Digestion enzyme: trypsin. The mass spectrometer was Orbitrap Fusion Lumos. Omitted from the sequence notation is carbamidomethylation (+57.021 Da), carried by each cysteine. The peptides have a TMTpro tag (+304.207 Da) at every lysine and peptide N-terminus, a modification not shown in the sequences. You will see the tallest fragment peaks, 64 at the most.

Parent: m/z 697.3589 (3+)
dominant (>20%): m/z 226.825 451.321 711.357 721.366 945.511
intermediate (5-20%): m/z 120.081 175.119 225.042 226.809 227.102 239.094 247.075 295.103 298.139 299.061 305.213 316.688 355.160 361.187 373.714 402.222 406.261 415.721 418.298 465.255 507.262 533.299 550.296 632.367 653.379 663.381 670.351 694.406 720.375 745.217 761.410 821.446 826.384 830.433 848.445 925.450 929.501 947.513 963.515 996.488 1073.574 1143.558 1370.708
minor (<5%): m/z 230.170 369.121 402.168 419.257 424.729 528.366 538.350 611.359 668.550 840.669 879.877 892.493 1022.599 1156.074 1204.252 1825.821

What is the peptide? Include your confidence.
NNVESVFAVN[+0.9840]GFGFAGR
Probability: 0.99
Could also be: none close

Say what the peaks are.
711.36: y_7, 533.30: b_2, 848.45: b_5, 830.43: b_5-H2O, 826.38: y_8, 632.37: b_3, 120.08: immonium F, 175.12: y_1, 305.21: tag ion, 761.41: b_4, 947.51: b_6, 507.26: y_5, 925.45: y_9, 1143.56: y_11, 996.49: y_10, 929.50: b_6-H2O, 419.26: b_1

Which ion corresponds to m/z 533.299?
That's b_2 at m/z 533.299, in other words the first 2 residues (NN), charge 1+.

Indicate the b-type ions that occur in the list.
b1, b2, b3, b4, b5 and b6.